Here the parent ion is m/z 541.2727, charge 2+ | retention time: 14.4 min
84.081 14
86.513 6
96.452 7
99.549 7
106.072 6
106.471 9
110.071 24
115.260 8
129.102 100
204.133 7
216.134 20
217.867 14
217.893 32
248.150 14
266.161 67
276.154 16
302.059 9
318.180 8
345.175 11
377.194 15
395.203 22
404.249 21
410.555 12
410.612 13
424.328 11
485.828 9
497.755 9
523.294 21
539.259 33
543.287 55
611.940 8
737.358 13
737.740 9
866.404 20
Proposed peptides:
1. SKEGHPQNGK	confident
Modified residues: none; Precursor error: -0.3 ppm; Cleavages seen: 6 of 9; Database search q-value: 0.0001; Taxon: Mus musculus; Residues whose order the peaks leave open: G4-H5, P6-Q7, G9-K10
Annotation: 204.13 y2; 318.18 y3; 543.29 y5; 737.36 y7; 866.40 y8; 497.76 y9^2; 216.13 b2; 345.18 b3; 539.26 b5; 129.10 y1-H2O; 84.08 immonium K-NH3; 110.07 immonium H

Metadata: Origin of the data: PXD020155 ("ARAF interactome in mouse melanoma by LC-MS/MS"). The sample derives from Mus musculus. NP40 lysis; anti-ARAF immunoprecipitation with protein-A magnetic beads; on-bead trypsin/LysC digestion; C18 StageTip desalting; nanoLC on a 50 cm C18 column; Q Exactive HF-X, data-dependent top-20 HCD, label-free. Experimental condition: strain: NRAS-mutated mouse melanoma cells; material: cultured melanoma cells; medium: HAM F-12 with 10% fetal bovine serum; extract: anti-ARAF immunoprecipitation, on-bead tryptic digest. enzyme=trypsin. Peptides were fragmented with HCD and the spectra were recorded on Q Exactive HF-X.